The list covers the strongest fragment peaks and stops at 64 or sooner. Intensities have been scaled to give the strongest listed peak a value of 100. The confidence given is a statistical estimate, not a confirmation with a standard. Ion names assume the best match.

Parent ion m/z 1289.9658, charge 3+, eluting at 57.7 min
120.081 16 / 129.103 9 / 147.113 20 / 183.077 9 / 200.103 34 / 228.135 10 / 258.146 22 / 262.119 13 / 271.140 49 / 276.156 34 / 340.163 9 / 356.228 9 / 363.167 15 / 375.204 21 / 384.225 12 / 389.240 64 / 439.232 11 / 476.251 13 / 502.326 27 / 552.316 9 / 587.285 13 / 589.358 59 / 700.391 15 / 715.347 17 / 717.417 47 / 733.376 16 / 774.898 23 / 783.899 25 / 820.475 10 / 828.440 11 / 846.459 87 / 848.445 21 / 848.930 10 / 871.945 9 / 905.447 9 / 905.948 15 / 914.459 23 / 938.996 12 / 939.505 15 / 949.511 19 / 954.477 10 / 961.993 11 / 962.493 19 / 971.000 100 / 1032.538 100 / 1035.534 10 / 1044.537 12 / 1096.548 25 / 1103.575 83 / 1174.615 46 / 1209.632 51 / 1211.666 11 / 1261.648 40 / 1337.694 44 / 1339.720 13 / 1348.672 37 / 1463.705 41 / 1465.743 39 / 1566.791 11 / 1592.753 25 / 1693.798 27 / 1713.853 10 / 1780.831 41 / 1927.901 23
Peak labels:
* 147.113 = y1+
* 276.156 = y2+
* 389.240 = y3+
* 502.326 = y4+
* 589.358 = y5+
* 717.417 = y6+
* 846.459 = y7+
* 1032.538 = y8+
* 1103.575 = y9+
* 1174.615 = y10+
* 1261.648 = y11+
* 1348.672 = y12+
* 1463.705 = y13+
* 1592.753 = y14+
* 1693.798 = y15+
* 1780.831 = y16+
* 1927.901 = y17+
* 200.103 = b2+
* 271.140 = b3+
* 384.225 = b4+
* 820.475 = b8+
* 949.511 = b9+
* 1096.548 = b10+
* 1209.632 = b11+
* 1337.694 = b12+
* 1465.743 = b13+
* 733.376 = b13++
* 1566.791 = b14+
* 783.899 = b14++
* 1713.853 = b15+
* 914.459 = b16++
* 971.000 = b17++
* 1044.537 = b18++
* 129.103 = y1-H2O+
* 258.146 = y2-H2O+
* 700.391 = y6-NH3+
* 828.440 = y7-H2O+
* 183.077 = b2-NH3+
* 552.316 = b6-H2O+
* 774.898 = b14-H2O++
* 848.930 = b15-NH3++
* 905.447 = b16-H2O++
* 905.948 = b16-NH3++
* 961.993 = b17-H2O++
* 962.493 = b17-NH3++
* 1035.534 = b18-H2O++
* 356.228 = a4+
* 228.135 = internal NL
* 262.119 = internal FN
* 363.167 = internal TFN
* 375.204 = internal FNL
* 476.251 = internal TFNL
* 120.081 = imm(F)
Proposed peptides:
1. AQAISVLHEM[Oxidation]IQQTFNLFSTEDSSAAWEQSLLEK: almost certain
Monoisotopic mass: 3866.8673 Da | Cleavages seen: 29 of 33 | Neutral mass: 3866.876 Da | Order not shown by the fragments: A1-Q2, S5-H8

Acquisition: Sample source (organism): Homo sapiens. Proteins were proteolysed with trypsin. Fragmentation = HCD.